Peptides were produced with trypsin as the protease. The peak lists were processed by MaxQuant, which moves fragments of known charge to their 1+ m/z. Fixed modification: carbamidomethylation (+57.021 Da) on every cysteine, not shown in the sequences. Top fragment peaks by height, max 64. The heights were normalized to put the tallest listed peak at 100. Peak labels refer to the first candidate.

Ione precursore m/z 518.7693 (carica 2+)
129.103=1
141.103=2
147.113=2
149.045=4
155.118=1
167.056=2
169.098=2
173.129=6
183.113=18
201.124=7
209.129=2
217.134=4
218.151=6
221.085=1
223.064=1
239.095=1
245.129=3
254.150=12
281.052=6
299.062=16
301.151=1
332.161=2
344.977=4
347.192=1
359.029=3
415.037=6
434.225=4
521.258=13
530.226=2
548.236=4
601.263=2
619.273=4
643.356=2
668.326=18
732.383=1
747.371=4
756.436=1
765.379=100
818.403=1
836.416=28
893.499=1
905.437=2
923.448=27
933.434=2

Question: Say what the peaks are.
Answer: 147.11 is y1; 218.15 is y2; 347.19 is y3; 434.23 is y4; 521.26 is y5; 668.33 is y6; 765.38 is y7; 836.42 is y8; 923.45 is y9; 201.12 is b2; 129.10 is y1-H2O; 747.37 is y7-H2O; 818.40 is y8-H2O; 905.44 is y9-H2O; 183.11 is b2-H2O; 254.15 is b3-H2O; 173.13 is a2; 141.10 is int(AP-CO); 169.10 is int(AP); 217.13 is int(PF-CO); 245.13 is int(PF); 332.16 is int(PFS); 548.24 is int(PFSSE); 619.27 is int(PFSSEA)

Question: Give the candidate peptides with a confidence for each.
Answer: LSAPFSSEAK - 0.99

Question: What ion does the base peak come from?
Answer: The identity of the m/z 765.379 peak is y7: the last 7 residues (PFSSEAK), charge 1+.

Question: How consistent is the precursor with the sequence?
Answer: The error is +0.4 ppm relative to the theoretical m/z of 518.7691.

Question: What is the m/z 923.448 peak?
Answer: It is y9 at m/z 923.448: the last 9 residues (SAPFSSEAK), charge 1+.